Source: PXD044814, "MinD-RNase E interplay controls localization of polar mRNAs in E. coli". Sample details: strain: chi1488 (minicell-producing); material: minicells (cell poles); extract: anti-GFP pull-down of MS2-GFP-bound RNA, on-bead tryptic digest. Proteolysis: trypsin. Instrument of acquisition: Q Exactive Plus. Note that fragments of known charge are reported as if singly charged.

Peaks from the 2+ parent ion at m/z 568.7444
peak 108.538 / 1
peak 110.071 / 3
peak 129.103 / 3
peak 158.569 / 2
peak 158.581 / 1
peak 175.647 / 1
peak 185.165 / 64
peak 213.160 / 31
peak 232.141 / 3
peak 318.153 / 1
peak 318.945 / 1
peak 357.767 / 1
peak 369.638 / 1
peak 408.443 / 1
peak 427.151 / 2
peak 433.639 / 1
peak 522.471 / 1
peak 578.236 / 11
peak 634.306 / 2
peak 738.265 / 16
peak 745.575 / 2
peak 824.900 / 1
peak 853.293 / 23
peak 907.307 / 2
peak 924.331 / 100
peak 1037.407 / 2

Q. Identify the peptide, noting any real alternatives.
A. VIADC[+57.0215]GC[+57.0215]EGR (99%)

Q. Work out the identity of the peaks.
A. y(8) 924.331, a(2) 185.165, b(2) 213.160, y(7) 853.293, y(6) 738.265, y(5) 578.236, y(2) 232.141, y(7)(2+) 427.151, y(8)-NH3 907.307, y(9) 1037.407, y(6)(2+) 369.638